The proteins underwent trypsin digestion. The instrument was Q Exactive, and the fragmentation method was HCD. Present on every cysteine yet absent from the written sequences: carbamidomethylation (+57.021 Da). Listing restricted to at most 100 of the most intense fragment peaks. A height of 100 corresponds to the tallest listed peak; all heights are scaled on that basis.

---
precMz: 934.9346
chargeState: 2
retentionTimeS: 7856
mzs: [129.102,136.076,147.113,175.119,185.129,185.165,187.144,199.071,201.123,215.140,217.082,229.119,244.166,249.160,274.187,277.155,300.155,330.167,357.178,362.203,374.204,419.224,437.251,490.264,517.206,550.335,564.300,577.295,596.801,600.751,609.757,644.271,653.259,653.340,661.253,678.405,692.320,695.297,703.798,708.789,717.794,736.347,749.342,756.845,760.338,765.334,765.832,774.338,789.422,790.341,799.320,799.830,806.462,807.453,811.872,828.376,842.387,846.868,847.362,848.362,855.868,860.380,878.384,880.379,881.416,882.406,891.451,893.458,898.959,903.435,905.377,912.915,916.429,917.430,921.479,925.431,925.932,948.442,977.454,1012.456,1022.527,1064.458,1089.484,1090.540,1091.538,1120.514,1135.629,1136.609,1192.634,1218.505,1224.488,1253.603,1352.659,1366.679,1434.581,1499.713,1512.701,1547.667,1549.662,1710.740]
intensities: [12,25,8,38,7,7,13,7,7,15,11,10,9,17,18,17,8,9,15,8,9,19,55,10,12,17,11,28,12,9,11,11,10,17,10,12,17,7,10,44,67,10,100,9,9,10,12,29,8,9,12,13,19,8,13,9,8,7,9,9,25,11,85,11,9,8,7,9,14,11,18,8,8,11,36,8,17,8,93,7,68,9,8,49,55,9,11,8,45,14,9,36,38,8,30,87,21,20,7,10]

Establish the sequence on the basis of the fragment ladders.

In neutral form, the 2+ precursor at m/z 934.9346 has a mass of 1867.855 Da.

y series, reading in from the C-terminus, initial value water plus a proton (19.018):
y1 175.119: +156.101 = R
y2 274.187: +99.068 = V
y3 437.251: +163.064 = Y
y4 550.335: +113.084 = L/I
y6 806.462: +256.127 = perhaps Q + Q
y7 921.479: +115.017 = D
y8 1022.527: +101.048 = T
y10 1192.634: +170.107 = perhaps A + V, or G + L/I (order unknown)
y11 1352.659: +160.025 = C(+57.02)
y12 1512.701: +160.042 = C(+57.02)
Beyond the last y ion, up to the whole peptide (MH+): 356.16 = an open gap

b series (read from the N-terminus; start 1.007, a proton):
b2 229.119: +228.112 = perhaps D + L/I, or E + V, or M + P (order unknown)
b3 357.178: +128.059 = Q
b4 517.206: +160.028 = C(+57.02)

Combined: (228.112 Da)QCC(170.107 Da)TD(256.127 Da)LYVR. These steps give only the mass of each gap. L = Leu or Ile.

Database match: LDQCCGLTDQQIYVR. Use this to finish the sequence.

LD weighs 228.111, for the gap of 228.112.
GL weighs 170.106, for the gap of 170.107.
QQ weighs 256.117, for the gap of 256.127.
Total: 1867.856 Da calculated, 1867.855 Da from the precursor.

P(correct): 0.99
Assigned peaks:
y14^2	878.384
y8	1022.527
y3	437.251
y10	1192.634
y1	175.119
y11	1352.659
y7	921.479
imm Y	136.076
y12	1512.701
y6	806.462
y2	274.187
y4	550.335
p-H2O^2	925.932
b3	357.178
y13-H2O^2	811.872
b4	517.206
b2	229.119
y12^2	756.845
internal LTD	330.167
y6-NH3	789.422
a2	201.123